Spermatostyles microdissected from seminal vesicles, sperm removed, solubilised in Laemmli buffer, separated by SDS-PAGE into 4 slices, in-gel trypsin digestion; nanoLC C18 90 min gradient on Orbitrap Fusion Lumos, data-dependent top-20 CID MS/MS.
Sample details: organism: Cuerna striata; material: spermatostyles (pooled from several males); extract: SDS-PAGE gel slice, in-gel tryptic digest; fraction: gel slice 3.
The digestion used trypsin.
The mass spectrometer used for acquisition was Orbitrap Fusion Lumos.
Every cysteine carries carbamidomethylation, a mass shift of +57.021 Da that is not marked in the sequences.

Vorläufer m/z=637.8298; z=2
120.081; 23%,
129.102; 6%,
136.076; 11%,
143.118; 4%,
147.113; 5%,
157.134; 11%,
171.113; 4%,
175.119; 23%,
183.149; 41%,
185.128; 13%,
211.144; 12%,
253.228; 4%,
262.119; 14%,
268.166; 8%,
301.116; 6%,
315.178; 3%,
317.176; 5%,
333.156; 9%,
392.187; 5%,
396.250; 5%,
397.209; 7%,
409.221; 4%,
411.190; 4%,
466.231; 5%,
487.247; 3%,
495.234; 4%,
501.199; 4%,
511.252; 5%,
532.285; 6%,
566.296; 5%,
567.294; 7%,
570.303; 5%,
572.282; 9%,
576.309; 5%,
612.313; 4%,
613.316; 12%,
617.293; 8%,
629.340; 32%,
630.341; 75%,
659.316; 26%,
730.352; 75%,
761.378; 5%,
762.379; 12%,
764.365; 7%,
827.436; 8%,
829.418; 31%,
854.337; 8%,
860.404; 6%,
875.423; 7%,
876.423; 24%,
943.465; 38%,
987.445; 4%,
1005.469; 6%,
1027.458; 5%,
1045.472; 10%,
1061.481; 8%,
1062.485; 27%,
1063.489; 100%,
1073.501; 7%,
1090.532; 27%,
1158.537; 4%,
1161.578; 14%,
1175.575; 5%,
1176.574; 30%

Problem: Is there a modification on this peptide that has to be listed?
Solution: No, none to report.

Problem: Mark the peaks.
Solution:
* 175.119 = y1+
* 409.221 = y3+
* 572.282 = y4+
* 659.316 = y5+
* 730.352 = y6+
* 829.418 = y7+
* 943.465 = y8+
* 1090.532 = y9+
* 1161.578 = y10+
* 185.128 = b2+
* 1073.501 = y9-NH3+
* 157.134 = a2+
* 333.156 = internal-AFN
* 120.081 = imm(F)
* 136.076 = imm(Y)

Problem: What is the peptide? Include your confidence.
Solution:
#1 LAFNVASYYAR	very high

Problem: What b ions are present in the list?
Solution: b2.

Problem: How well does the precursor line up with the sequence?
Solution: m/z (calc) = 637.8300; error = -0.4 ppm.

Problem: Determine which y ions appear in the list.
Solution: y1, y3, y4, y5, y6, y7, y8, y9 and y10.

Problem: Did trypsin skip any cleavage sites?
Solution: Missed cleavages: none.